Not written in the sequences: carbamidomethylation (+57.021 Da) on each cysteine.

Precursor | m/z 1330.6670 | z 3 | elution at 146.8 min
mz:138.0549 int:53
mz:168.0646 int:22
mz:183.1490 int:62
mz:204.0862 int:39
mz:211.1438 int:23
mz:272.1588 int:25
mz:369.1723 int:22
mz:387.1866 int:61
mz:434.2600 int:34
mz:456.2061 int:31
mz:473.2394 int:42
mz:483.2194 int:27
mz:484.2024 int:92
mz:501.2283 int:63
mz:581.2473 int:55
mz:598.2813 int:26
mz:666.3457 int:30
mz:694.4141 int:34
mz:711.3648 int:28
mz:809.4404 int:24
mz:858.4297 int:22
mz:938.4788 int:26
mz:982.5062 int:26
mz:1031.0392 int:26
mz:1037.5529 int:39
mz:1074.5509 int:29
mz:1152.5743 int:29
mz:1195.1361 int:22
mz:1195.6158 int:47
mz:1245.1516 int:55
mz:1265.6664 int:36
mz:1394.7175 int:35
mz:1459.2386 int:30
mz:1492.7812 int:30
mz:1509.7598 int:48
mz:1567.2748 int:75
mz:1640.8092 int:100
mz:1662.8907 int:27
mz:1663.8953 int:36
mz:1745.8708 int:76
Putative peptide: TGIDNPIFDTEEGIVLESPHYAVNILDVEDLFSSLK, 90%
Formula: C180H277N41O61 | Precursor error: -1.0 ppm | Bond coverage: 15 of 35 | Protein's organism: Mus musculus | Neutral mass: 3988.979 Da
Assigned peaks:
mz,ion
484.20,b5-NH3
501.23,b5
183.15,internal PI-CO
387.19,b4
581.25,b6-NH3
473.24,internal PIFD
1037.55,y9
1265.67,y11
1663.90,y15 isotope
694.41,y6
434.26,y4
1492.78,y13
1152.57,y10
711.36,b7
483.22,b5-H2O
1662.89,y15
598.28,b6
938.48,y8
272.16,b3
809.44,y7
211.14,internal PI
858.43,b8
369.17,b4-H2O

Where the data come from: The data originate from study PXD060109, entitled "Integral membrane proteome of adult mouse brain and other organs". Origin (species): Mus musculus. Conditions of this sample: genotype: wild type; material: lung; extract: integral membrane fraction (carbonate-extracted); time: adult. The digesting enzyme was trypsin.